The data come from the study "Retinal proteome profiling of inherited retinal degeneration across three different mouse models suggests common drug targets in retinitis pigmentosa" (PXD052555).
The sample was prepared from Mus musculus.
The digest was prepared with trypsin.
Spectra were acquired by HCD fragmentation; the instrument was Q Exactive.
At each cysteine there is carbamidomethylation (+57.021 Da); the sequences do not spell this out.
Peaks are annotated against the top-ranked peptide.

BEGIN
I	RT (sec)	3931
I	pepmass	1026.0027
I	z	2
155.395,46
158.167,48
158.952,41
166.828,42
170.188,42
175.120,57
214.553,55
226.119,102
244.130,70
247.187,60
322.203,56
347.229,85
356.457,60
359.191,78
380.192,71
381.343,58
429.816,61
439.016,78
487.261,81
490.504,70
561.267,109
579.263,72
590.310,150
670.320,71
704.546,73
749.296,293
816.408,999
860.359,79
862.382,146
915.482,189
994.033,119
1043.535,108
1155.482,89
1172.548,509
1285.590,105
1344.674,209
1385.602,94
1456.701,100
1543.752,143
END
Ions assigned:
m/z 347.229: y3
m/z 590.310: y5
m/z 816.408: y7
m/z 915.482: y8
m/z 1043.535: y9
m/z 1344.674: y12
m/z 1543.752: y14
m/z 244.130: b3
m/z 226.119: b3-H2O
m/z 561.267: b6-H2O
Sequences that fit:
1. GSVYTAQSDVQVPENESIK - 90%
Mods: none | Molecular formula: C87H139N23O34 | Calculated mass: 2049.9855 Da | Precursor mass error: +2.6 ppm | Explained intensity: 44% | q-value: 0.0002 | Order not shown by the fragments: G1-V3, Y4-T5, A6-Q7, S8-V10, P13-E14, N15-E16, S17-K19